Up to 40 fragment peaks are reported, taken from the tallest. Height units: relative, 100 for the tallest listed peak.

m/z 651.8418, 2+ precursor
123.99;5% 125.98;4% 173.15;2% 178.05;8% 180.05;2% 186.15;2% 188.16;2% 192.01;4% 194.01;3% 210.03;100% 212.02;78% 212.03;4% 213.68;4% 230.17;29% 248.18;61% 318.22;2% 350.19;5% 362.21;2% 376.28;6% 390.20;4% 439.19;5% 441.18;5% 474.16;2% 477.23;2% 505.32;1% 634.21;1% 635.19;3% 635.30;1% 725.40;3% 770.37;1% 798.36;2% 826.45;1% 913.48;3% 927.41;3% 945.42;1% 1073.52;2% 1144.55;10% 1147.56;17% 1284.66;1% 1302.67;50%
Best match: (tmt)-C(cam)STGYEK(tmt)
ID confidence: high
Modified residues: a TMT 6/10/11-plex tag on the N-terminus, carbamidomethylation on C1 and a TMT 6/10/11-plex tag on K7; Share of listed intensity explained: 25%; Bonds covered: 6 of 6; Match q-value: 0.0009; Order not fixed by the main ion series: none
Fragment assignments:
1302.67  precursor
230.17  intact tag
376.28  y(1)
390.20  b(1)
913.48  y(6)
725.40  y(4)
927.41  b(6)
477.23  b(2)
362.21  a(1)
798.36  b(5)
505.32  y(2)
770.37  a(5)
826.45  y(5)
635.30  b(4)

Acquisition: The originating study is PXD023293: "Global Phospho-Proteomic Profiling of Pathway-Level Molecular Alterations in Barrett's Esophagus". The specimen is from Homo sapiens. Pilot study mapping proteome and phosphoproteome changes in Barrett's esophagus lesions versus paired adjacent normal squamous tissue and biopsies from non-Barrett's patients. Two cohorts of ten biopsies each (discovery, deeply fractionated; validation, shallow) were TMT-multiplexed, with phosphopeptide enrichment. Enzyme used for proteolysis: trypsin. The measurements were made on Q Exactive HF-X. Fragments with a clear isotope pattern were recalculated as singly charged ions.